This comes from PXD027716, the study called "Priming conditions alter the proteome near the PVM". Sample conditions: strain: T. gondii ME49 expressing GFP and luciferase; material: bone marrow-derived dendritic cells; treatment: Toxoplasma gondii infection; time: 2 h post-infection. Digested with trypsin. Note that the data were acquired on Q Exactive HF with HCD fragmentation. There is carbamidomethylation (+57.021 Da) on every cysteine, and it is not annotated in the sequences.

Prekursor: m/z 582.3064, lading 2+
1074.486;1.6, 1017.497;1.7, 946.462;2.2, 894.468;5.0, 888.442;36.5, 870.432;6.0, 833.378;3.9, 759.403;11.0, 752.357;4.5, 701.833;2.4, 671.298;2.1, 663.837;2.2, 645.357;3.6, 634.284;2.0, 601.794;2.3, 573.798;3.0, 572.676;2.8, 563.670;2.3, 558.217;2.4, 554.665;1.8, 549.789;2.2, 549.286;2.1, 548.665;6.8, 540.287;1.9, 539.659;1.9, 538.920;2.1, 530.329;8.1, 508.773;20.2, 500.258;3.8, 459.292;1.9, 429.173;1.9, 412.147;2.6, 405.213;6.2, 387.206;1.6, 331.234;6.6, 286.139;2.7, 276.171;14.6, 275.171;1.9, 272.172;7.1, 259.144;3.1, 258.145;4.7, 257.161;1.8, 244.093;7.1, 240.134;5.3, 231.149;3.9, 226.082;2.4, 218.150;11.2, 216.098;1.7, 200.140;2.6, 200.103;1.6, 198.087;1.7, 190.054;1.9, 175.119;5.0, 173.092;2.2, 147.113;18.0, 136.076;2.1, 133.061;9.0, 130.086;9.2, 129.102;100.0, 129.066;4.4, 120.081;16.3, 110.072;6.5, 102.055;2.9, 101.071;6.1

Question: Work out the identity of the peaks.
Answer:
101.071: Q immonium
102.055: E immonium
120.081: F immonium
129.102: y1-H2O
130.086: y1-NH3
147.113: y1
200.103: int AQ
200.140: y2-H2O
216.098: int EN-CO
218.150: y2
226.082: int EN-H2O
240.134: int KE-H2O
244.093: int EN
258.145: int KE
259.144: b2-NH3
276.171: b2
331.234: y3
387.206: b3-H2O
405.213: b3
429.173: int NDAQ
459.292: y4
500.258: y9-NH3 2+
508.773: y9 2+
530.329: y5
573.798: prec-NH3 2+
634.284: b5
645.357: y6
759.403: y7
833.378: b7
870.432: y8-H2O
888.442: y8
946.462: b8
1017.497: b9

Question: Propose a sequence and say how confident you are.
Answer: FKENDAQLAK
Est. probability: 99%

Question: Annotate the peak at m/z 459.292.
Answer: mz=459.292; ion=y4; description=the last 4 residues (QLAK), charge 1+

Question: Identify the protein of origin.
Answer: T-cell-specific guanine nucleotide triphosphate-binding protein 1 (Tgtp1, Q62293), residues 147 to 156 (shared; other genes: 5).